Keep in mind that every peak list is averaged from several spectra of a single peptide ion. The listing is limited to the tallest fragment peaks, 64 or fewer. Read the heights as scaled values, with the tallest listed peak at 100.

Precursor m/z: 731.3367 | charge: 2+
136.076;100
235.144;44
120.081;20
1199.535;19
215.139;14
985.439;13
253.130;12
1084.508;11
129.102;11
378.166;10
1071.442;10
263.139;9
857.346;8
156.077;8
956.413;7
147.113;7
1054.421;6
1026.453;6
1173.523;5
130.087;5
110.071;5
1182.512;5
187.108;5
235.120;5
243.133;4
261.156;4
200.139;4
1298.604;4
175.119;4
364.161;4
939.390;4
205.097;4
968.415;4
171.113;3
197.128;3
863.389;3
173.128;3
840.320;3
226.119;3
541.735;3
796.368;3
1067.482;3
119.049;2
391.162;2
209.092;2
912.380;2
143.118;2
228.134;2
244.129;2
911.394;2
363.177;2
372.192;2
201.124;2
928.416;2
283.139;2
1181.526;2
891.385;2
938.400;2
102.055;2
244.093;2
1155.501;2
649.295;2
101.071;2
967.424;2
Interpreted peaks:
ion	m/z
imm F	120.081
imm Y	136.076
internal VGA	228.134
a2+	235.144
b2+	263.139
y2+	283.139
b3+	378.166
y7-NH3+	911.394
y7+	928.416
y8-H2O+	967.424
y8-NH3+	968.415
y8+	985.439
y9-NH3+	1067.482
y9+	1084.508
y10-H2O+	1181.526
y10-NH3+	1182.512
y10+	1199.535
y11+	1298.604
Interpretation: YVDVGATYYFNK, carrying a sodium ion in place of a proton (+21.982 Da) at an undetermined site, 99%

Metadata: The origin of the sample is Escherichia coli. Peptide fragmentation: HCD.